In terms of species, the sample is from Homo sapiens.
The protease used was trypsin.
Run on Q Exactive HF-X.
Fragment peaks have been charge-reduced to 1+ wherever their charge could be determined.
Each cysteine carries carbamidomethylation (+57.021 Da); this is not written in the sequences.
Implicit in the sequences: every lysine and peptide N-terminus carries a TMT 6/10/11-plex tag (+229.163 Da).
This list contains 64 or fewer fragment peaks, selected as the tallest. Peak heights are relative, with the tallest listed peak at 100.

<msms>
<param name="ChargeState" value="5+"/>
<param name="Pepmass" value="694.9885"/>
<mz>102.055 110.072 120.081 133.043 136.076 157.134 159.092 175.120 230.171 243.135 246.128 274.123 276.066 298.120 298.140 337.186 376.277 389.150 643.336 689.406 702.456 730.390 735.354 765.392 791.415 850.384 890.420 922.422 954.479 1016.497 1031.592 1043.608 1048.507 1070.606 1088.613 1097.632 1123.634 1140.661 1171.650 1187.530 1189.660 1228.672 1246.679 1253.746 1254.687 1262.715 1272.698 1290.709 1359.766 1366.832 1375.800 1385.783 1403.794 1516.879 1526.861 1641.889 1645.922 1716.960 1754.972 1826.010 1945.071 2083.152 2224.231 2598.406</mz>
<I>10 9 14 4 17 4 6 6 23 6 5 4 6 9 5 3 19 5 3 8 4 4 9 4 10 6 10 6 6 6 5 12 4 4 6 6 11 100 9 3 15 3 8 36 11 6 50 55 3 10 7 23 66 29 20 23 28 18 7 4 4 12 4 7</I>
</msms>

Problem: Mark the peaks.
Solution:
- 376.277: y1
- 689.406: y4
- 1043.608: y7
- 1140.661: y8
- 1253.746: y9
- 1366.832: y10
- 1526.861: y11
- 1641.889: y12
- 1754.972: y13
- 1826.010: y14
- 2598.406: y22
- 702.456: b2
- 1031.592: b6
- 1088.613: b7
- 1189.660: b8
- 1290.709: b9
- 1403.794: b10
- 1516.879: b11
- 1645.922: b12
- 1716.960: b13
- 1945.071: b15
- 1123.634: y8-NH3
- 1070.606: b7-H2O
- 1171.650: b8-H2O
- 1272.698: b9-H2O
- 1385.783: b10-H2O
- 1254.687: b20-NH3²⁺
- 1262.715: a9
- 1375.800: a10
- 243.135: int(LE)
- 246.128: int(CI-CO)
- 274.123: int(CI)
- 276.066: int(DC)
- 389.150: int(LDC)
- 102.055: imm(E)
- 133.043: imm(C(cam))
- 230.171: intact tag

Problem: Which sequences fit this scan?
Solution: KDGNASGTTLLEALDCILPPTRPTDK
Conf.: 99%